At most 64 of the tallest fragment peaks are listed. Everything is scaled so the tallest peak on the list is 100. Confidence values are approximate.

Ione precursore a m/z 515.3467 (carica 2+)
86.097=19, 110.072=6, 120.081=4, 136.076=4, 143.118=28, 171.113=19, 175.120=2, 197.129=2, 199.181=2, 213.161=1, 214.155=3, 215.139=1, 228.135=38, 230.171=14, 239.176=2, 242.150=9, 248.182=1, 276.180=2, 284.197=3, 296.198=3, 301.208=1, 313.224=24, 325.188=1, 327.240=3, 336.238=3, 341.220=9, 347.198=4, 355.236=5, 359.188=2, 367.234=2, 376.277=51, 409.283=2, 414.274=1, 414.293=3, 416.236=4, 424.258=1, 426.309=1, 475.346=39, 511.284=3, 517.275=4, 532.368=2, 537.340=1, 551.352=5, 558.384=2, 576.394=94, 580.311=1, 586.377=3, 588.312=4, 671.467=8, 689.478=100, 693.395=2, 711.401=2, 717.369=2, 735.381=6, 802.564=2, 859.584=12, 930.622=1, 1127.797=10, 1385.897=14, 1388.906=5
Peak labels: 689.478: y4; 576.394: y3; 376.277: y1; 228.135: b3; 143.118: a2; 313.224: a4; 86.097: imm(L/I); 171.113: b2; 230.171: intact tag; 859.584: y6; 341.220: b4; 671.467: y4-H2O; 284.197: int. LGI; 336.238: y4-H2O^2+; 802.564: y5; 558.384: y3-H2O
ID: GLGILSLK(tmt)
Confidence in the match: 98%
PTMs: a TMT 6/10/11-plex tag on K8
Chemical formula: C45[13C]4H89N10[15N]O12
Monoisotopic mass: 1028.6797 Da
Intensity explained: 70%
Bonds covered: 5 of 7
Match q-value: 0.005
From protein: Stalled ribosome sensor GCN1 (Gcn1, E9PVA8)
Position in protein: 1407-1414
Taxon: Mus musculus
Observed mass: 1028.679 Da
Residues whose order the peaks leave open: G1-L2, S6-L7

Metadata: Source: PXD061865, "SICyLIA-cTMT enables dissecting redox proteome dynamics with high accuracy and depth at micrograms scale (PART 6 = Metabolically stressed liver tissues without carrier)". Material from Mus musculus was analysed. Recorded for this sample: strain: C57BL/6J background; material: liver; tmt channels: wild type and ob/ob mouse livers. The proteins had been digested by trypsin. Acquired on Orbitrap Fusion Lumos. Multiply charged fragments may be listed at their singly charged m/z, since the data were charge-deconvoluted.